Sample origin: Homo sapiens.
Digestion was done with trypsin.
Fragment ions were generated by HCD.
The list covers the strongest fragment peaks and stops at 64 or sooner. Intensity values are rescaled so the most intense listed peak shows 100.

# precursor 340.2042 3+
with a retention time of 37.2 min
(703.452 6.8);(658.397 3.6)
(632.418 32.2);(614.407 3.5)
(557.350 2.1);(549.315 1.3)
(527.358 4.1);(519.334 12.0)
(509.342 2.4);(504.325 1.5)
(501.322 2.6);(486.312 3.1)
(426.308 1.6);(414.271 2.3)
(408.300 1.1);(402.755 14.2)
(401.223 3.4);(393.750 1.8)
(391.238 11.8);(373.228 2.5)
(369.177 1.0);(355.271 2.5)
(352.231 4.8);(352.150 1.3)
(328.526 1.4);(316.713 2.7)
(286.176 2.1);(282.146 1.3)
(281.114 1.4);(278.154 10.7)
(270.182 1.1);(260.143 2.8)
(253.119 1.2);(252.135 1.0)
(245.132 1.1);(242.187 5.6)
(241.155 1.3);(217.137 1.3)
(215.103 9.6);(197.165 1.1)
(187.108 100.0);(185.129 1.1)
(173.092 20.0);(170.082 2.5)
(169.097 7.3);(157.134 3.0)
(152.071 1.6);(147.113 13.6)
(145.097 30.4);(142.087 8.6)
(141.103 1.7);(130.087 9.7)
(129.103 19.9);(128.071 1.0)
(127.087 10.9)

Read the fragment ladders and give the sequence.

The 3+ precursor at m/z 340.2042 corresponds to a neutral mass of 1017.591 Da.

From a start of water plus a proton (19.018), the y ions read from the C-terminal end:
y1 147.113: +128.095 = K
y2 278.154: +131.041 = M
y3 391.238: +113.084 = L/I
y4 519.334: +128.096 = K
y5 632.418: +113.084 = L/I
y6 703.452: +71.034 = A
What remains between the final y ion and the whole peptide (MH+)? 315.15 = a gap, not read here

That gives (315.15 Da)ALKLMK; these steps do not settle the rest. Read L as L or I.

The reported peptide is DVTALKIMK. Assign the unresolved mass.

Gap 315.15 -> DVT (315.143)
The whole peptide comes to 1017.589 Da, against 1017.591 measured.

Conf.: 99%
Assigned peaks: 129.103 y1-H2O | 130.087 y1-NH3 | 145.097 int TA-CO | 147.113 y1 | 157.134 int AL-CO | 173.092 int TA | 185.129 int AL | 187.108 a2 | 215.103 b2 | 217.137 int IM-CO | 242.187 int LK | 245.132 int IM | 260.143 y2-H2O | 278.154 y2 | 286.176 int TAL | 316.713 y5 2+ | 352.231 y6 2+ | 355.271 int LKI | 369.177 b4-H2O | 373.228 y3-H2O | 391.238 y3 | 393.750 y7-H2O 2+ | 402.755 y7 2+ | 414.271 int TALK | 426.308 int ALKI | 486.312 int LKIM | 501.322 y4-H2O | 519.334 y4 | 632.418 y5 | 703.452 y6